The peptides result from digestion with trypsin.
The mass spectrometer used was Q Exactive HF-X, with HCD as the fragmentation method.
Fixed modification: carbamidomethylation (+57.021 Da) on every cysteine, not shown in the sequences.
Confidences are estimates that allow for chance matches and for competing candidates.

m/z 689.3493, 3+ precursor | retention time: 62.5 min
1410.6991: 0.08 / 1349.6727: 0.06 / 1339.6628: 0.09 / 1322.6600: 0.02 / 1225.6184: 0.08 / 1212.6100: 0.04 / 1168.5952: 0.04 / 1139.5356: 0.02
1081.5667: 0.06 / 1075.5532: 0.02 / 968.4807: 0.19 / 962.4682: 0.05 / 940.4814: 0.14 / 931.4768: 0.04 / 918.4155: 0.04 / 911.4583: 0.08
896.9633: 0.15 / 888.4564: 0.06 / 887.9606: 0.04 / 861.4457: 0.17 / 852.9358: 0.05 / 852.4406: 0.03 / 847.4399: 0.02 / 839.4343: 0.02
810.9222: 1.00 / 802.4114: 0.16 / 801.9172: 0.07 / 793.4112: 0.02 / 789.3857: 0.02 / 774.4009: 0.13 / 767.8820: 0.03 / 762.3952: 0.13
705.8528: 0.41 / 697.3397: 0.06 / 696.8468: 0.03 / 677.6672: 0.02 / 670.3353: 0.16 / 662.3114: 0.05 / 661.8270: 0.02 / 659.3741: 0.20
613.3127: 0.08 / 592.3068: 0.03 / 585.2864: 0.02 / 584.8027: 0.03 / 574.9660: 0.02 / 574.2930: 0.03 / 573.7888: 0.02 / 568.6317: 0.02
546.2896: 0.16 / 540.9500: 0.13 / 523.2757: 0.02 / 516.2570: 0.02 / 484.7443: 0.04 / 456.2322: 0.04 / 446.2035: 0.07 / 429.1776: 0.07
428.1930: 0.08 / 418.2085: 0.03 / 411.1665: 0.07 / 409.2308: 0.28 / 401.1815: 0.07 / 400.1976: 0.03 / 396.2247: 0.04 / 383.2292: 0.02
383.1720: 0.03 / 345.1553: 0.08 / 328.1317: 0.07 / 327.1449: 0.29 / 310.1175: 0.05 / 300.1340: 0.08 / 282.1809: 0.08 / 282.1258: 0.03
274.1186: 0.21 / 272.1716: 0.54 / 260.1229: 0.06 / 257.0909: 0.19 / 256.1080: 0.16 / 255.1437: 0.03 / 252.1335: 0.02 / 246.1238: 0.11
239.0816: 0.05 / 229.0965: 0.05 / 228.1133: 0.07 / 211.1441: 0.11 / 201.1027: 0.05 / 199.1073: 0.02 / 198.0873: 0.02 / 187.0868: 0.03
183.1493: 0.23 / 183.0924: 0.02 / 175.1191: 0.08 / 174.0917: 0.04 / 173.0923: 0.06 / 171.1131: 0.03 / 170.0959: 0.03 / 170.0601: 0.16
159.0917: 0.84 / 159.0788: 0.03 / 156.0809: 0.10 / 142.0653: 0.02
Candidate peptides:
- WSATPIANGSLGHDIHHPR, probability 99%
Modifications: none
Molecular formula: C91H136N30O26
Calculated mass: 2065.0242 Da
Precursor mass error: +0.9 ppm
Termini: one end was not made by the enzyme
Order taken from the database: none
Matched peaks: W immonium (159.0917), internal-LG (171.1131), internal-AT (173.0923), y(1) (175.1191), internal-PI-CO (183.1493), internal-TP (199.1073), internal-PI (211.1441), a(2) (246.1238), y(2)-NH3 (255.1437), b(2)-H2O (256.1080), internal-SAT (260.1229), y(2) (272.1716), b(2) (274.1186), internal-PIA (282.1809), internal-GHD (310.1175), b(3)-H2O (327.1449), b(3) (345.1553), internal-ATPI (383.2292), internal-PIAN (396.2247), y(3) (409.2308), a(4) (418.2085), b(4)-H2O (428.1930), b(4) (446.2035), y(7)^2 (456.2322), y(8)^2 (484.7443), y(4) (546.2896), y(10)^2 (584.8027), y(11)^2 (613.3127), y(5) (659.3741), y(12)-NH3^2 (661.8270), y(12)^2 (670.3353), y(13)-H2O^2 (696.8468), y(13)-NH3^2 (697.3397), y(13)^2 (705.8528), y(14)^2 (762.3952), y(6) (774.4009), y(15)-H2O^2 (801.9172), y(15)-NH3^2 (802.4114), y(15)^2 (810.9222), y(16)-H2O^2 (852.4406), y(16)-NH3^2 (852.9358), y(16)^2 (861.4457), y(17)-H2O^2 (887.9606), y(17)-NH3^2 (888.4564), y(17)^2 (896.9633), y(7) (911.4583), y(18)-H2O^2 (931.4768), y(18)^2 (940.4814), y(8) (968.4807), y(9) (1081.5667), y(10) (1168.5952), y(11) (1225.6184), y(12) (1339.6628), y(13) (1410.6991)